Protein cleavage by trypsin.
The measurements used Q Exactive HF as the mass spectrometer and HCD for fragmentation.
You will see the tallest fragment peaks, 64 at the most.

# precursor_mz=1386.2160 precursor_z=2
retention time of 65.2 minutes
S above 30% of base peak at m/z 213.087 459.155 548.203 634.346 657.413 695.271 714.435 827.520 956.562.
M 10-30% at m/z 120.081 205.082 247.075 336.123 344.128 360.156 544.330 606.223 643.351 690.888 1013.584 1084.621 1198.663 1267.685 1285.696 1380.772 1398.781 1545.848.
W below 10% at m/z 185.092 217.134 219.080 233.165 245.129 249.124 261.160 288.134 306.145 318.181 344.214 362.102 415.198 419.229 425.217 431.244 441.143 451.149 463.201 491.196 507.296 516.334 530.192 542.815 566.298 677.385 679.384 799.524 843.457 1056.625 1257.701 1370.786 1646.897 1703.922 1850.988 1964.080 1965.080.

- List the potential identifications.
  [+229.1629]-NSLLGIEGANSIFTGFLLFPDMDA [99%]

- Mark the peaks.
  F immonium at 120.08, internal PD-CO at 185.09, y2 at 205.08, internal PD at 213.09, internal FP-CO at 217.13, internal DM-CO at 219.08, internal IF-CO at 233.17, internal FP at 245.13, internal DM at 247.08, internal FT at 249.12, internal IF at 261.16, internal FTG-H2O at 288.13, internal FTG at 306.15, internal GFL at 318.18, y3 at 336.12, internal PDM at 344.13, b1 at 344.21, internal FPD at 360.16, internal DMD at 362.10, internal IFTG at 419.23, b2 at 431.24, y4 at 451.15, internal PDMD at 459.16, internal FPDM at 491.20, a3 at 516.33, y5-H2O at 530.19, b3 at 544.33, y5 at 548.20, b4 at 657.41, y6 at 695.27, b5 at 714.44, a6 at 799.52, b6 at 827.52, b7 at 956.56, b8 at 1013.58, a9 at 1056.63, b9 at 1084.62, b10 at 1198.66, a11 at 1257.70, b11-H2O at 1267.69, b11 at 1285.70, a12 at 1370.79, b12-H2O at 1380.77, b12 at 1398.78, b13 at 1545.85, b14 at 1646.90, b15 at 1703.92, b16 at 1850.99, b17 at 1964.08, b17 13C at 1965.08

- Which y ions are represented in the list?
  y2, y3, y4, y5 and y6.

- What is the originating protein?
  Complement C1q subcomponent subunit B (C1qb, P14106), residues 230 to 253; it is shared, with other genes numbering 1.

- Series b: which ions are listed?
  b1, b2, b3, b4, b5, b6, b7, b8, b9, b10, b11, b12, b13, b14, b15, b16 and b17.

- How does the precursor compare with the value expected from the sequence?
  Computed m/z 1386.2118, giving +3.0 ppm error.